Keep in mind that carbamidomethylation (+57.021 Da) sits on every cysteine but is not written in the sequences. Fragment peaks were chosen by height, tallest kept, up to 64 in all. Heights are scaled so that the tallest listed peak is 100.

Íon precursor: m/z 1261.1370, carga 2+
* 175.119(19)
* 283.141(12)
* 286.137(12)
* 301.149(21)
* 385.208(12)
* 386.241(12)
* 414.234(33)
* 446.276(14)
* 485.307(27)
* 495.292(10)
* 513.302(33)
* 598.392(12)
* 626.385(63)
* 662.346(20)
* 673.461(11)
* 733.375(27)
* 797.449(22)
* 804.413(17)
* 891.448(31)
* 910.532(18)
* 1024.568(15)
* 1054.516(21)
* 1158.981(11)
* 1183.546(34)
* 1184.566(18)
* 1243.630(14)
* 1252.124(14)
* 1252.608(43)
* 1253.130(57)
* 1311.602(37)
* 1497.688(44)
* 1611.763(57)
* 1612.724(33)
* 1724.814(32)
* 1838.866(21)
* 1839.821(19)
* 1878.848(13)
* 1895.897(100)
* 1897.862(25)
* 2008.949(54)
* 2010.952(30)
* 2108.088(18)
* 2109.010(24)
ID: KGDIVIGNLNWQEYSAASESALR
Certainty: very strong
Elemental formula: C110H173N31O37
Backbone bonds with an ion: 17 of 22
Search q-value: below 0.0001
Species: Bacillus atrophaeus
Fragment annotation: 175.12: y1, 283.14: b3-H2O, 286.14: int GDI, 301.15: b3, 385.21: int GDIV, 386.24: a4, 414.23: b4, 446.28: y4, 485.31: a5, 495.29: b5-H2O, 513.30: b5, 598.39: a6, 626.39: b6, 662.35: y6, 733.38: y7, 797.45: b8, 804.41: y8, 891.45: y9, 910.53: b9, 1024.57: b10, 1054.52: y10, 1183.55: y11, 1252.12: p-H2O++, 1252.61: p-NH3++, 1311.60: y12, 1497.69: y13, 1611.76: y14, 1724.81: y15, 1838.87: y16, 1878.85: y17-NH3, 1895.90: y17, 2008.95: y18

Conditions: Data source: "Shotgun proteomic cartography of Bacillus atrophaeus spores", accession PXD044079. This sample is of Bacillus atrophaeus ATCC 9372 origin. The digesting enzyme was trypsin. Data were collected on Q Exactive HF.